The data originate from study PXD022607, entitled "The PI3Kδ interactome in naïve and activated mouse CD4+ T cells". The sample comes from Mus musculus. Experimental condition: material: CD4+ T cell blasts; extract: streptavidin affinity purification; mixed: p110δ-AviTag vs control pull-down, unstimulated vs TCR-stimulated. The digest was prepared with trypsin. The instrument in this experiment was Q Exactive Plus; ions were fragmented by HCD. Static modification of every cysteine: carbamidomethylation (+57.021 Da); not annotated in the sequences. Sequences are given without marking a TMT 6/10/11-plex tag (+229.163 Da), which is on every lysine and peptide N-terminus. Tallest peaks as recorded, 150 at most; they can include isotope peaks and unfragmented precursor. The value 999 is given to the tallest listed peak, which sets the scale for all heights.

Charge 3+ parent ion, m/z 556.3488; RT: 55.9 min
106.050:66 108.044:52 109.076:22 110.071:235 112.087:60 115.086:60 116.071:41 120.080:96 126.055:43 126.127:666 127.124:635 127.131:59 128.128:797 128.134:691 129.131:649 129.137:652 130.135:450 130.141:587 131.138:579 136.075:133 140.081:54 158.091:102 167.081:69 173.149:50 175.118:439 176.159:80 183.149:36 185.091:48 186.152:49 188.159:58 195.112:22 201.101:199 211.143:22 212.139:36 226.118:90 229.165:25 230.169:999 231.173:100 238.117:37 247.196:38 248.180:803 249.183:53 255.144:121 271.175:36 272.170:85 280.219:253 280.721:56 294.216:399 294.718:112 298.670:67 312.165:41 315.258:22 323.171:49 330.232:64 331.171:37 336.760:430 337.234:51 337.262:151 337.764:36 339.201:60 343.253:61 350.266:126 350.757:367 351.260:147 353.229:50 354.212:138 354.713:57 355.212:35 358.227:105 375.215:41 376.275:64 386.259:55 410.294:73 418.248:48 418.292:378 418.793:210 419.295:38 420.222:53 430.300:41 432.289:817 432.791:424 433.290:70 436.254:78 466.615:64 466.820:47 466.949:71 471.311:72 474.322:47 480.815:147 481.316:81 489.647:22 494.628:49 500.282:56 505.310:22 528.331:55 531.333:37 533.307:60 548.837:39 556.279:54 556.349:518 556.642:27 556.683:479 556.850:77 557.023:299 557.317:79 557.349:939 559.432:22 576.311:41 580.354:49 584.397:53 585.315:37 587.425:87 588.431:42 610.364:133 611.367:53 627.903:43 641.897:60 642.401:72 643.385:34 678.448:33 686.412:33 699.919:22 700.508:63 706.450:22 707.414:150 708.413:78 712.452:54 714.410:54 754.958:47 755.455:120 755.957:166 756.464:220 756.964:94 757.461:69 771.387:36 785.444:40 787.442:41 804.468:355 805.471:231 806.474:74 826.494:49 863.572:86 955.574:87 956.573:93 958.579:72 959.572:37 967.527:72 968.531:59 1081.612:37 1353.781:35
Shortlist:
- KIYPPPQLPR | confident
Mods: only the fixed ones | Matched intensity: 61% | Protein: G patch domain-containing protein 1 (Gpatch1, Q9DBM1) | Residues: 361-370 | Protein's organism: Mus musculus | Measured neutral mass: 1666.025 Da | Order taken from the database: P6-Q7
Peak assignments: 112.087 imm. R-17; 126.127 tag reporter; 127.124 tag reporter; 127.131 tag reporter; 128.128 tag reporter; 128.134 tag reporter; 129.131 tag reporter; 129.137 tag reporter; 130.135 tag reporter; 130.141 tag reporter; 131.138 tag reporter; 136.075 imm. Y; 158.091 y1-17; 175.118 y1; 230.169 cleaved tag; 231.173 cleaved tag 13C; 255.144 y2-17; 272.170 y2; 294.216 b1^2+; 294.718 b1^2+ 13C; 323.171 PPQ internal; 339.201 PQL internal; 350.757 b2^2+; 351.260 b2^2+ 13C; 354.212 y6^2+; 354.713 y6^2+ 13C; 355.212 y6^2+ 13C2; 420.222 PPPQ internal; 432.289 b3^2+; 432.791 b3^2+ 13C; 433.290 b3^2+ 13C2; 436.254 PPQL internal; 480.815 b4^2+; 481.316 b4^2+ 13C; 533.307 PPPQL internal; 556.349 p^3+; 556.683 p^3+ 13C; 559.432 a1; 587.425 b1; 588.431 b1 13C; 610.364 y5; 611.367 y5 13C; 641.897 b7^2+; 642.401 b7^2+ 13C; 700.508 b2; 707.414 y6; 708.413 y6 13C; 787.442 y7-17; 804.468 y7; 805.471 y7 13C; 806.474 y7 13C2; 863.572 b3; 967.527 y8; 968.531 y8 13C